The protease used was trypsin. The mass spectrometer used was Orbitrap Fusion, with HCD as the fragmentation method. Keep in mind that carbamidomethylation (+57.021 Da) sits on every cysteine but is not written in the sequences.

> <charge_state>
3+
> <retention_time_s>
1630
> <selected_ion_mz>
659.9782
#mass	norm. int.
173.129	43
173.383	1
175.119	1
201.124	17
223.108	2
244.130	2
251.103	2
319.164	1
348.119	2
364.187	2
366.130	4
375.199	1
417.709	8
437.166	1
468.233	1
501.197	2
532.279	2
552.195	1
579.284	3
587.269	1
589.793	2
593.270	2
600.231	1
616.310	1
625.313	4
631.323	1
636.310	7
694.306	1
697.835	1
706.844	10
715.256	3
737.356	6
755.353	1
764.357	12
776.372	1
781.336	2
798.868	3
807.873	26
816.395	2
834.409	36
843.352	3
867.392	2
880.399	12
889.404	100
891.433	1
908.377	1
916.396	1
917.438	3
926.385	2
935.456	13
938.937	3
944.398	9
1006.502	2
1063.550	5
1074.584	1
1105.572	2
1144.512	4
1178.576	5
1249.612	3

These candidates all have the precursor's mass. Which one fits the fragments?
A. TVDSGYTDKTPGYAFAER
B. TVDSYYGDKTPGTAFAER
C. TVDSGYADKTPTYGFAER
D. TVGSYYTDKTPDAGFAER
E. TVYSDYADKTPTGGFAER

Select E (TVYSDYADKTPTGGFAER). The b and y ions that match come to 5 for A, 8 for B, 7 for C, 6 for D and 23 for E.

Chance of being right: 99%
Labelled peaks: 173.129 = a2, 175.119 = y1, 201.124 = b2, 223.108 = internal YS-CO, 244.130 = internal DK, 251.103 = internal YS, 348.119 = internal YSD-H2O, 364.187 = b3, 366.130 = internal YSD, 375.199 = y3, 417.709 = y8^2, 437.166 = internal SDYA, 468.233 = y9^2, 532.279 = y10^2, 579.284 = y5, 589.793 = y11^2, 593.270 = y16^3, 616.310 = y12-H2O^2, 625.313 = y12^2, 636.310 = y6, 697.835 = y13-H2O^2, 706.844 = y13^2, 737.356 = y7, 755.353 = y14-H2O^2, 764.357 = y14^2, 798.868 = y15-H2O^2, 807.873 = y15^2, 816.395 = y8-H2O, 834.409 = y8, 880.399 = y16-H2O^2, 889.404 = y16^2, 917.438 = y9-H2O, 935.456 = y9, 938.937 = y17^2, 1063.550 = y10, 1144.512 = b10, 1178.576 = y11, 1249.612 = y12